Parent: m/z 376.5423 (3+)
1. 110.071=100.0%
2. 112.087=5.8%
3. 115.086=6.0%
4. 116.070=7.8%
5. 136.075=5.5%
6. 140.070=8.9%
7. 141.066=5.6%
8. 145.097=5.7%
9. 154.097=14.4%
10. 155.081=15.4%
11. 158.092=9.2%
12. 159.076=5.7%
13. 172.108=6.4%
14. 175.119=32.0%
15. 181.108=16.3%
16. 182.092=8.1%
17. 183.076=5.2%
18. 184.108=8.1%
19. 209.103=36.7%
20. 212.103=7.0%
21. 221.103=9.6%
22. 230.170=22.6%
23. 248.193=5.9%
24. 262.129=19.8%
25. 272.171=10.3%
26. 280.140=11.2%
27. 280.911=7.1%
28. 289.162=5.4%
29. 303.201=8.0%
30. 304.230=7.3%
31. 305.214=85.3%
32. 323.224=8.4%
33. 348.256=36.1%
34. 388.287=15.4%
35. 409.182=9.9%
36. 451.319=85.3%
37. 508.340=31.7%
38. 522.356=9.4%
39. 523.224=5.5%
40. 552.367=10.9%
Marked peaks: y1 +K(tmtpro) (451.32), y2 +G (508.34), y3++ +P (303.20), b2 +HA (209.10), b3 +A (280.14), b4 +E (409.18), b5 +N (523.22), b3-H2O (262.13), a2 (181.11), internal PG (155.08), internal NP-CO (184.11), internal NP (212.10), immonium H (110.07), cleaved tag (305.21)
Proposed peptides:
1. HAAENPGK(tmtpro) [99%]
Molecular formula: C42[13C]7H79N13[15N]2O15
Calculated monoisotopic mass: 1126.6056 Da
Mass error: -0.4 ppm
Share of listed intensity explained: 62%
Backbone bonds with an ion: 6 of 7
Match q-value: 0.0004
Protein match: Heterogeneous nuclear ribonucleoprotein U (Hnrnpu, Q8VEK3)
Location: 493-500
Precursor neutral mass: 1126.605 Da
Residues whose order the peaks leave open: H1-A2

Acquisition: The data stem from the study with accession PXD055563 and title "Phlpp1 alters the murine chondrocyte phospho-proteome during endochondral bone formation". The analysed material came from Mus musculus. Conditions of this sample: material: chondrocytes; extract: total protein (unenriched); fraction: 02. The proteins were cleaved with trypsin. What were the spectra measured on? Orbitrap Fusion Lumos.